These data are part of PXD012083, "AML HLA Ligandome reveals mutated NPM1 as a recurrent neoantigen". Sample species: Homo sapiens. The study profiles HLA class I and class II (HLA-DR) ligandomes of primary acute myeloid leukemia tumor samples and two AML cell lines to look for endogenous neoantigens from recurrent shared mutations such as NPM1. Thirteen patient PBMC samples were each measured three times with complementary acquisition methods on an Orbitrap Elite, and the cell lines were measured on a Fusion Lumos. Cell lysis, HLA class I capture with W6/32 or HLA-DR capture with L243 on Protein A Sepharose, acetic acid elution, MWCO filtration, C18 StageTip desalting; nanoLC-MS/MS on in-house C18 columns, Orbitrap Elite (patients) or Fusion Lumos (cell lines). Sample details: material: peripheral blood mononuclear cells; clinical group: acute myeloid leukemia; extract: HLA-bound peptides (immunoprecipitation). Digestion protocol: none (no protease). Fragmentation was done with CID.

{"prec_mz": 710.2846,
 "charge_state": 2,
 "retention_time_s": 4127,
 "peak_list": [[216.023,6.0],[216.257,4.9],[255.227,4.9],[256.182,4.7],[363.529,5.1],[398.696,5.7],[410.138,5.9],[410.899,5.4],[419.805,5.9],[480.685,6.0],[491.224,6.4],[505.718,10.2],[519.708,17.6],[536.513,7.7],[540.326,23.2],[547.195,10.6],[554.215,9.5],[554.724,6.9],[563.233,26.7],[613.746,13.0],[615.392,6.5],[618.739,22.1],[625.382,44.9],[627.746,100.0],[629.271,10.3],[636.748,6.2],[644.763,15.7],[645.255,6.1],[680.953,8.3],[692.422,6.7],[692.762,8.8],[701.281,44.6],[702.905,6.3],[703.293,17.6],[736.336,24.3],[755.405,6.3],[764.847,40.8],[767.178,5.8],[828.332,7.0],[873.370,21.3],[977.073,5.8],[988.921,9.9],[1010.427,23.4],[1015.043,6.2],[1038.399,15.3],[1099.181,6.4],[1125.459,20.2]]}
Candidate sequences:
1. MYDHRYGDSEF - 99%
Modified residues: none | Monoisotopic mass: 1418.5561 Da | Error: -1.0 ppm | Matched intensity: 54% | Taxon: Homo sapiens | Observed mass: 1418.555 Da | Order taken from the database: Y2-D3, G7-D8
Peaks accounted for: 554.215 (y5) | 873.370 (y7 +RY) | 1010.427 (y8 +H) | 505.718 (y8^2+) | 644.763 (y10^2+ +YD) | 410.138 (b3 +MYD) | 547.195 (b4 +H) | 703.293 (b5 +R) | 1038.399 (b8 +YGD) | 519.708 (b8^2+) | 1125.459 (b9 +S) | 563.233 (b9^2+) | 627.746 (b10^2+ +E) | 554.724 (y9-NH3^2+) | 618.739 (b10-H2O^2+) | 701.281 (precursor-H2O^2+)